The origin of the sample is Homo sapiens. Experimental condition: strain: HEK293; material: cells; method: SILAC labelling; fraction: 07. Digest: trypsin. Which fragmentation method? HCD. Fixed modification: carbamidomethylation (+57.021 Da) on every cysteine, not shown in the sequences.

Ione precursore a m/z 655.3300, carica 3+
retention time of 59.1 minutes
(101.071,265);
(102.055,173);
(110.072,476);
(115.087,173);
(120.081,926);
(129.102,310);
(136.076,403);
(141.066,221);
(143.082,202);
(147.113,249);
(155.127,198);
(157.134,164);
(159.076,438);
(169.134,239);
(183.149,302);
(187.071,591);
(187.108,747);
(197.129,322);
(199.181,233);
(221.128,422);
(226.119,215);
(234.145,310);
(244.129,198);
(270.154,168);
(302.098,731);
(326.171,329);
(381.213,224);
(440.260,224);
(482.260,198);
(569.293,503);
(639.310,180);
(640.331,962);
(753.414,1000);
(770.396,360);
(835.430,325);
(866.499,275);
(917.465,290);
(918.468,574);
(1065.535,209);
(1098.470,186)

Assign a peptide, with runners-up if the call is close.
GEDAPLDQGSGAILASTFSK
Probability correct: 0.99

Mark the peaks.
immonium Q	101.071
immonium E	102.055
immonium F	120.081
y1-H2O	129.102
y1	147.113
a2	159.076
b2	187.071
y2	234.145
b3	302.098
int(PLD)	326.171
y3	381.213
y4	482.260
y5	569.293
y6	640.331
y7	753.414
y8	866.499
b12	1098.470

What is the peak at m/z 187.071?
The ion observed at m/z 187.071 is b2. It represents the first 2 residues (GE), charge 1+.

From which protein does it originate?
tRNA (guanine-N(7)-)-methyltransferase non-catalytic subunit WDR4 (WDR4, P57081), residues 52 to 71.